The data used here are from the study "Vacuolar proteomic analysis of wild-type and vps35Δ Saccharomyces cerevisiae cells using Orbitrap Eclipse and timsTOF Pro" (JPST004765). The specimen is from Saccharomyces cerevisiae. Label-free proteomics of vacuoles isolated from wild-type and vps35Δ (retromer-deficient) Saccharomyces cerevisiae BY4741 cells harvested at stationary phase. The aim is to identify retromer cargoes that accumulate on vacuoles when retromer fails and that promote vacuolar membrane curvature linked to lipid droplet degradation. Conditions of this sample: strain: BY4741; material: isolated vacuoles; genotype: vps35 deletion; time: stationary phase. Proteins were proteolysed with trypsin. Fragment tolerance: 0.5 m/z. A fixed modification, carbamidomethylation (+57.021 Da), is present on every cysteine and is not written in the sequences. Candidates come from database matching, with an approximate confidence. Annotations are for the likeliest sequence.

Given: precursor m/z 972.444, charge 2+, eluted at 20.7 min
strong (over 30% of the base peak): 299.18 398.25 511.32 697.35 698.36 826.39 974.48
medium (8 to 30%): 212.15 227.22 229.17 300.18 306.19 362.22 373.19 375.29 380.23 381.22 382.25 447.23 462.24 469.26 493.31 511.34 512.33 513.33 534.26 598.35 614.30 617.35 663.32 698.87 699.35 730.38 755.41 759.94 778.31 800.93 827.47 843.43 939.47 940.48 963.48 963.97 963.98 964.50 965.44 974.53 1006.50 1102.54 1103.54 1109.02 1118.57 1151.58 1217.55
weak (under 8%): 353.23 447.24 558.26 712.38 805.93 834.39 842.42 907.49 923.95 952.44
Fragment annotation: y3+ +MYR = 469.26, y5+ +PM = 697.35, y6+ +E = 826.39, y7+ +L = 939.47, y8+ +Y = 1102.54, y9+ +D = 1217.55, y15++ = 923.95, b2+ +PN = 212.15, b3+ +S = 299.18, b4+ +V = 398.25, b5+ +I = 511.32, b6+ +S = 598.35, b8+ +ED = 842.42, b10+ +YL = 1118.57, b4-H2O+ = 380.23, b5-H2O+ = 493.31, precursor-H2O++ = 963.48, y5+ isotope = 698.36, y6+ isotope = 827.47
Assignment: PNSVISEDYLEPMMYR
ID confidence: high, 99%
Modified residues: none | Bond coverage: 12 of 15 | Neutral mass: 1942.873 Da | Order not shown by the fragments: P12-M13, M14-R16